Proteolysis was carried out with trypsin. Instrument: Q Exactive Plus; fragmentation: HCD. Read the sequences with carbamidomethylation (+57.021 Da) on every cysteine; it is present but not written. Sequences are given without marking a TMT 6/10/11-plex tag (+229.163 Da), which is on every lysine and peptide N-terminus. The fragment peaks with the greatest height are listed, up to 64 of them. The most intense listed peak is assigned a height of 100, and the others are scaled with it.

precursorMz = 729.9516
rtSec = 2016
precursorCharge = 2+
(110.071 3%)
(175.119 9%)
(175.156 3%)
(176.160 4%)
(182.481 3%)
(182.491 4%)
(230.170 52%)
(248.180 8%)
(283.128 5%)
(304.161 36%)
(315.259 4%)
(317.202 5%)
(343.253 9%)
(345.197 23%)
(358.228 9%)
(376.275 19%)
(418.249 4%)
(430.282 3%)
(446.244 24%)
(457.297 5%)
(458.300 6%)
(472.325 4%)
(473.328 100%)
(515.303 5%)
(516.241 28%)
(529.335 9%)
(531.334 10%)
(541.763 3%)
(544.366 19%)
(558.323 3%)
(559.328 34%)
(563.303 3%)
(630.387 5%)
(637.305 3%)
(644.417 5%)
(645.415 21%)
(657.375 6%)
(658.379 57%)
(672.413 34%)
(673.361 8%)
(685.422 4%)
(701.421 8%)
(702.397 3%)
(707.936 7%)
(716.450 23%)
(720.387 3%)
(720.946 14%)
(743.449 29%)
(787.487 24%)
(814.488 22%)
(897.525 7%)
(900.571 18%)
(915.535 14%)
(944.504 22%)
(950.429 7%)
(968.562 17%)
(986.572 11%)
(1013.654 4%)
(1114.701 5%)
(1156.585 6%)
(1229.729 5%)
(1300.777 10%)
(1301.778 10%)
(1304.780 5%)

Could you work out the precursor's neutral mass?
The value is 1457.889 Da, the product of (m/z − 1.00728) and 2.

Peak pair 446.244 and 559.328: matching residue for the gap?
The gap equals 113.084 and corresponds to leucine or isoleucine (L/I), which has a residue mass of 113.084.

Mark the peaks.
| m/z | ion |
|---|---|
| 376.275 | y(1) +K |
| 473.328 | y(2) +P |
| 544.366 | y(3) +A |
| 645.415 | y(4) +T |
| 716.450 | y(5) +A |
| 787.487 | y(6) +A |
| 900.571 | y(7) +L |
| 1013.654 | y(8) +I |
| 1114.701 | y(9) +T |
| 345.197 | b(1) +D |
| 446.244 | b(2) +T |
| 559.328 | b(3) +I |
| 672.413 | b(4) +L |
| 743.449 | b(5) +A |
| 814.488 | b(6) +A |
| 915.535 | b(7) +T |
| 986.572 | b(8) +A |
| 897.525 | b(7)-H2O |
| 968.562 | b(8)-H2O |
| 317.202 | a(1) |
| 418.249 | a(2) |
| 531.334 | a(3) |
| 644.417 | a(4) |
| 720.946 | precursor-H2O^2 |
| 230.170 | tag ion |

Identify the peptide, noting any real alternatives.
DTILAATAPK
Match probability: 99%
Probably co-isolated: LWGVSGDPDER (2+), giving y(1) 175.119, y(2) 304.161, y(4) 516.241, b(2) 529.335, b(4) 685.422, b(7) 944.504, b(9) 1156.585